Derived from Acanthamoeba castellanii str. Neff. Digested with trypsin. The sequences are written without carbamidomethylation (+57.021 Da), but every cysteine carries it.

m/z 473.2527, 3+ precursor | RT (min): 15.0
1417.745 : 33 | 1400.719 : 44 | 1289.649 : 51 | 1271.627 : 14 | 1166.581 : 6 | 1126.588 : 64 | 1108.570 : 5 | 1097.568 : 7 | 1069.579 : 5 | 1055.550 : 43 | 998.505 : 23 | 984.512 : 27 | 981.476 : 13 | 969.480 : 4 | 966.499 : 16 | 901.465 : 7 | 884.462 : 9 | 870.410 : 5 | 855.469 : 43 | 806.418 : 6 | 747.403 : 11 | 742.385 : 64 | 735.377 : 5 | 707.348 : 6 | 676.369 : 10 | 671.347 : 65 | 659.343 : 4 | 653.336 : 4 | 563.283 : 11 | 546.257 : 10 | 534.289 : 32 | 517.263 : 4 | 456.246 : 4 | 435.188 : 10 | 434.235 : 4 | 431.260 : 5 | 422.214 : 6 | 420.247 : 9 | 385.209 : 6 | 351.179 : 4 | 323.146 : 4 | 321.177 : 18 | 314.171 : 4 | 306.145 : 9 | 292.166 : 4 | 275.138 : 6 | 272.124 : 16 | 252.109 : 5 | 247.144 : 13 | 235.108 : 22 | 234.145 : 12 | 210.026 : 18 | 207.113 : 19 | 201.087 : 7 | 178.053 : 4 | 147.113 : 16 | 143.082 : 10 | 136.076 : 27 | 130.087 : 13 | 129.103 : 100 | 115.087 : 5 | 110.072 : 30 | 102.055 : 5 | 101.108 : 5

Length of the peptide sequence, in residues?
It contains 13 residues.

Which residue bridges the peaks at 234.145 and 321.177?
The residue matching the gap of 87.032 is serine (S), residue mass 87.032.

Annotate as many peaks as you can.
| m/z | ion |
|---|---|
| 147.113 | y1 |
| 234.145 | y2 |
| 321.177 | y3 |
| 420.247 | y4 |
| 534.289 | y5 |
| 671.347 | y6 |
| 742.385 | y7 |
| 855.469 | y8 |
| 984.512 | y9 |
| 1055.550 | y10 |
| 1126.588 | y11 |
| 1289.649 | y12 |
| 292.166 | b2 |
| 434.235 | b4 |
| 563.283 | b5 |
| 676.369 | b6 |
| 747.403 | b7 |
| 884.462 | b8 |
| 998.505 | b9 |
| 1097.568 | b10 |
| 129.103 | y1-18 |
| 130.087 | y1-17 |
| 517.263 | y5-17 |
| 653.336 | y6-18 |
| 966.499 | y9-18 |
| 1108.570 | y11-18 |
| 275.138 | b2-17 |
| 546.257 | b5-17 |
| 659.343 | b6-17 |
| 981.476 | b9-17 |
| 101.108 | a1 |
| 1069.579 | a10 |
| 1417.745 | prec |
| 115.087 | int. AA-28 |
| 143.082 | int. AA |
| 201.087 | int. AE |
| 207.113 | int. YA-28 |
| 235.108 | int. YA |
| 252.109 | int. HN |
| 272.124 | int. AAE |
| 306.145 | int. YAA |
| 314.171 | int. AEI |
| 323.146 | int. AHN |
| 351.179 | int. HNV |
| 385.209 | int. AAEI |
| 422.214 | int. AHNV |
| 435.188 | int. YAAE |
| 102.055 | Imm-E |
| 110.072 | Imm-H |
| 136.076 | Imm-Y |

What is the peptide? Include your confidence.
KYAAEIAHNVSSK 99%

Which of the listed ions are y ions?
y1, y2, y3, y4, y5, y6, y7, y8, y9, y10, y11 and y12.